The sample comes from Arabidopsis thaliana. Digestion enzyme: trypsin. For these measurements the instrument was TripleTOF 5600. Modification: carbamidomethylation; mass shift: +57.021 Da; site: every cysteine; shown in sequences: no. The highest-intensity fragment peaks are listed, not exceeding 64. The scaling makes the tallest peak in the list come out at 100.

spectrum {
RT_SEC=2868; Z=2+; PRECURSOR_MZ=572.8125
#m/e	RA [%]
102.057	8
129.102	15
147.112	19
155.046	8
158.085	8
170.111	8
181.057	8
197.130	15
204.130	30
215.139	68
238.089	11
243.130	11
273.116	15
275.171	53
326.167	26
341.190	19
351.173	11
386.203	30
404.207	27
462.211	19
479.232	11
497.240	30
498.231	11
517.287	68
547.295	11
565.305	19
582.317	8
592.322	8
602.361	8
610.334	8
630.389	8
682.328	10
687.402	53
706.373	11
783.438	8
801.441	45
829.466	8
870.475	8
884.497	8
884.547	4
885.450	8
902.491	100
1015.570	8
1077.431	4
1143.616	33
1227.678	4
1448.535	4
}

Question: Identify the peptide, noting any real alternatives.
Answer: ELTNGILEAGK - confident

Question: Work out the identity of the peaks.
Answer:
902.491 y9
215.139 a2
517.287 y5
275.171 y3
687.402 y7
801.441 y8
497.240 b5-H2O
204.130 y2
386.203 y4-H2O
404.207 y4
326.167 b3-H2O
147.112 y1
129.102 y1-H2O
273.116 int TNG
243.130 b2
102.057 a1
630.389 y6
783.438 y8-H2O
884.497 y9-H2O
885.450 y9-NH3
1015.570 y10

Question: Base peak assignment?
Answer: Peak at m/z 902.491, assigned y9: the last 9 residues (TNGILEAGK), charge 1+.

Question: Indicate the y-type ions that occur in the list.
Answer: y1, y2, y3, y4, y5, y6, y7, y8, y9 and y10.

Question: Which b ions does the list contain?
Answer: b2.

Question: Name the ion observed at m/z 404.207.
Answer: m/z 404.207 is y4: the last 4 residues (EAGK), charge 1+.